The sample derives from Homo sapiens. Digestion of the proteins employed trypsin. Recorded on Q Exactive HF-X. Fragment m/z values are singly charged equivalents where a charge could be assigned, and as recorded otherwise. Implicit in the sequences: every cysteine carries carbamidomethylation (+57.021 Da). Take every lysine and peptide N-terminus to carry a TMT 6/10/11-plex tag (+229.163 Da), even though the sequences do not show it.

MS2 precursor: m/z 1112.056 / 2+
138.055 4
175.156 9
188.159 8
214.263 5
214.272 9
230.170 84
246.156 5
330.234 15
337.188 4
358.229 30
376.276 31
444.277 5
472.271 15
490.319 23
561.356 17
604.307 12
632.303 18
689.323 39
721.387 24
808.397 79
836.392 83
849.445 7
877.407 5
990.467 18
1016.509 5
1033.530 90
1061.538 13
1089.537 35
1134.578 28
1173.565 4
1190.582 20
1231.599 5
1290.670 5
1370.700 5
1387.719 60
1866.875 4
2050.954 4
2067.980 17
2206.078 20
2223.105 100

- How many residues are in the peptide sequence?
  Number of residues: 16.

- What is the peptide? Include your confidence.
  QNCGFPGVTPSQCANK [99%]

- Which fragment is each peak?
    2223.105 precursor
  1033.530 y(7)
  230.170 cleaved tag
  836.392 b(5)
  808.397 a(5)
  1387.719 y(11)
  689.323 b(4)
  1089.537 b(8)
  376.276 y(1)
  358.229 b(1)
  1134.578 y(8)
  721.387 y(4)
  490.319 y(2)
  1190.582 b(9)
  990.467 b(7)
  632.303 b(3)
  561.356 y(3)
  472.271 b(2)
  330.234 a(1)
  1061.538 a(8)
  604.307 a(3)
  849.445 y(5)
  1016.509 y(7)-NH3
  1370.700 y(11)-NH3
  444.277 a(2)
  1290.670 y(10)
  1173.565 b(9)-NH3